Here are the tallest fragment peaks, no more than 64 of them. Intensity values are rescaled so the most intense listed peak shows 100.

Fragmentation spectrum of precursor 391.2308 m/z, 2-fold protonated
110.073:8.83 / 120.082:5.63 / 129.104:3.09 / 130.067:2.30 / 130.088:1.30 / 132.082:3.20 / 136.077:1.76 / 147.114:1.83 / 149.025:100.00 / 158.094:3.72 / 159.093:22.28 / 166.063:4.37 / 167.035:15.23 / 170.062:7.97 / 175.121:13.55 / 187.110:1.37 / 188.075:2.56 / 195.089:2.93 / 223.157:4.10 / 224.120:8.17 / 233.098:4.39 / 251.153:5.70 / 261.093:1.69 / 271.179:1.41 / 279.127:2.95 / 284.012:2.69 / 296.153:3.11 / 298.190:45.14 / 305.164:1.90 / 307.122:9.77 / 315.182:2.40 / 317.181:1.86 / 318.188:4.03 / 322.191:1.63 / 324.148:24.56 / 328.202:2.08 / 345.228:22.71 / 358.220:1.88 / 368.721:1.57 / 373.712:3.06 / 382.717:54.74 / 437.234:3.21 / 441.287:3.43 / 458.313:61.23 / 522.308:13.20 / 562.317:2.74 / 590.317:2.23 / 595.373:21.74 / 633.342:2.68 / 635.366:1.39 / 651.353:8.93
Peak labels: {"110.073": "Imm-H", "158.094": "y1-NH3", "159.093": "Imm-W", "175.121": "y1", "223.157": "int(HL-CO)", "251.153": "int(HL)", "271.179": "y2-NH3", "296.153": "a2", "298.190": "y5 2+", "324.148": "b2", "328.202": "y3-NH3", "345.228": "y3", "382.717": "p-NH3 2+", "437.234": "b3", "441.287": "y4-NH3", "458.313": "y4", "595.373": "y5"}
Putative peptide: WHLGIR (0.90)
Matched intensity: 56%
Cleavages seen: 4 of 5
Residues whose order the peaks leave open: G4-I5

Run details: Sample origin: Homo sapiens. Digestion protease: trypsin. Fragmentation used: HCD.